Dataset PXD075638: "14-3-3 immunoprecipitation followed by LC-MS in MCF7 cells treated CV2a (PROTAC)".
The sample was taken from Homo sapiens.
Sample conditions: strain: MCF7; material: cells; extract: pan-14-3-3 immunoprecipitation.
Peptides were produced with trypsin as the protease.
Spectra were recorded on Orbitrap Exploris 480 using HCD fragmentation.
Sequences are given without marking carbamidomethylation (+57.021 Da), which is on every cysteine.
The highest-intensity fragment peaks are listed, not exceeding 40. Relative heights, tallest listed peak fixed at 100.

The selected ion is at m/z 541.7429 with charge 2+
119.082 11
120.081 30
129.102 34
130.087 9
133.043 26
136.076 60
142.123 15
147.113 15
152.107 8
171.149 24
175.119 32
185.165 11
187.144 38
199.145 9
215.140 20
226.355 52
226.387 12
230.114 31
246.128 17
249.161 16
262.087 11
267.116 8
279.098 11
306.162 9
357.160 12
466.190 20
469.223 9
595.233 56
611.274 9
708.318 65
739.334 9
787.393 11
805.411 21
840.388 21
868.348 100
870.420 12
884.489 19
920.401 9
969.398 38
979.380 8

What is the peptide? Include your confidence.
* LTCLECMR (prob. 99%)

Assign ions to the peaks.
y1 175.119
y2 306.162
y3 466.190
y4 595.233
y5 708.318
y6 868.348
y7 969.398
b2 215.140
b3-H2O 357.160
a2 187.144
int(TC) 262.087
imm. C(cam) 133.043